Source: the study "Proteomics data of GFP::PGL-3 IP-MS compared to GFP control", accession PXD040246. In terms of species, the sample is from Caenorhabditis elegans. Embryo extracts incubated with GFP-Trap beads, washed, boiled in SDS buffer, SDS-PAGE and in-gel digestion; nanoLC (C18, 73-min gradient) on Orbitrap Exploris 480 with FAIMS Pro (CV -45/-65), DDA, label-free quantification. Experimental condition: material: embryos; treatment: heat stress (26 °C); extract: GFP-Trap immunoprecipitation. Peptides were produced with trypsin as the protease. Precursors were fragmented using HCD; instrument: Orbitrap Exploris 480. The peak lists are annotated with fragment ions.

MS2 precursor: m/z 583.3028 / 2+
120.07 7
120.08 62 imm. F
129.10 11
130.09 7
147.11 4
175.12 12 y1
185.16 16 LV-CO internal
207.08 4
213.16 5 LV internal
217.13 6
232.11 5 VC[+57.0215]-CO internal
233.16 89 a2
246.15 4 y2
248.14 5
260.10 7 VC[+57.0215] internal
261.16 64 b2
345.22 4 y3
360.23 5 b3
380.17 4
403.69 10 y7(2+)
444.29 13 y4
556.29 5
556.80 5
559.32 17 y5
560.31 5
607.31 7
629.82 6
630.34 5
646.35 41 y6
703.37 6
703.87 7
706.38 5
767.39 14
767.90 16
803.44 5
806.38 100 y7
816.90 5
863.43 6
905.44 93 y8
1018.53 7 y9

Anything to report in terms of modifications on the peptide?
Yes, carbamidomethylation on C4.

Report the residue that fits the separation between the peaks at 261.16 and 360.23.
That is a gap of 99.07, so it matches valine (V) (residue mass 99.07).

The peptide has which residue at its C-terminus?
Residue: arginine (R).

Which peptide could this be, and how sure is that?
FLVC[+57.0215]SDVVAR (confidence 0.99)

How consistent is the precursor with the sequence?
Theory gives m/z 583.3053; the error is then -4.4 ppm.

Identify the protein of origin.
ATP-dependent RNA helicase DDX1 (CELE_Y55F3BR.1, Q9N341), residues 558 to 567.

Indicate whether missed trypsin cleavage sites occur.
There are none.